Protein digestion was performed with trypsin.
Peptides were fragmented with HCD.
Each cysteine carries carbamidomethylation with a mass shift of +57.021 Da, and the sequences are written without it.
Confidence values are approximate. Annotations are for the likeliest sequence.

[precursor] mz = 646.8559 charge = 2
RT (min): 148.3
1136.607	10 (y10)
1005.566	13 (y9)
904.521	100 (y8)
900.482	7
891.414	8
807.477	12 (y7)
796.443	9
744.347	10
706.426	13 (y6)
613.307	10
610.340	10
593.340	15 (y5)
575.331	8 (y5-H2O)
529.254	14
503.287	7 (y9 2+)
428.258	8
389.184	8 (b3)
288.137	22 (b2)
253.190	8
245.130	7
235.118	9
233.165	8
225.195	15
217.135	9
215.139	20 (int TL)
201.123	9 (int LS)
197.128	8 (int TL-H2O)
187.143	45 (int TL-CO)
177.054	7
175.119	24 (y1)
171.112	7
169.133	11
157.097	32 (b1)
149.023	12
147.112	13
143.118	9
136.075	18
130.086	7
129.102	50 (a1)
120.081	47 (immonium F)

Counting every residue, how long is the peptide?
11 amino acid residues.

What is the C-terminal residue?
Arginine, R.

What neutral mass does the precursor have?
1291.697 Da, the result of (m/z minus 1.00728) times 2.

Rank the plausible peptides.
[Carbamyl]-LMTPTLSFLAR
Match confidence: 99%
Other contenders: none close

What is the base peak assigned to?
That's y8 at m/z 904.521, in other words the last 8 residues (PTLSFLAR), charge 1+.

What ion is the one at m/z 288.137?
What appears at m/z 288.137 is b2, namely the first 2 residues (LM), charge 1+.

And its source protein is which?
MAP7 domain-containing protein 1 (MAP7D1, Q3KQU3), residues 300 to 310.